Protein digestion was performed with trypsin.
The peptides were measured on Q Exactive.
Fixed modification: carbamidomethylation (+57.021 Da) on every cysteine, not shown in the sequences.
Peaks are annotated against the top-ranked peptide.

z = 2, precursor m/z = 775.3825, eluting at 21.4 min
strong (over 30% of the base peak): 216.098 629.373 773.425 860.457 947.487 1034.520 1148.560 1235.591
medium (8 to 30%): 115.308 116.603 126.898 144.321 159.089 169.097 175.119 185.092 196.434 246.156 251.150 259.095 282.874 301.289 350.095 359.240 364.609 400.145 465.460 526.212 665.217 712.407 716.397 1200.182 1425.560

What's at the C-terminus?
R = arginine.

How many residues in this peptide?
Residue count: 17.

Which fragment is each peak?
175.119,y1 +R
246.156,y2 +A
359.240,y3 +L
629.373,y7
716.397,y8 +S
773.425,y9 +G
860.457,y10 +S
947.487,y11 +S
1034.520,y12 +S
1148.560,y13 +N
1235.591,y14 +S
169.097,b2-H2O
216.098,int. SQ

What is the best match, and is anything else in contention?
VSQSNSSSGSGGGVLAR
ID confidence: 99%

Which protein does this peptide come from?
Zinc finger RNA-binding protein (ZFR, A0A671VIJ3), residues 355 to 371.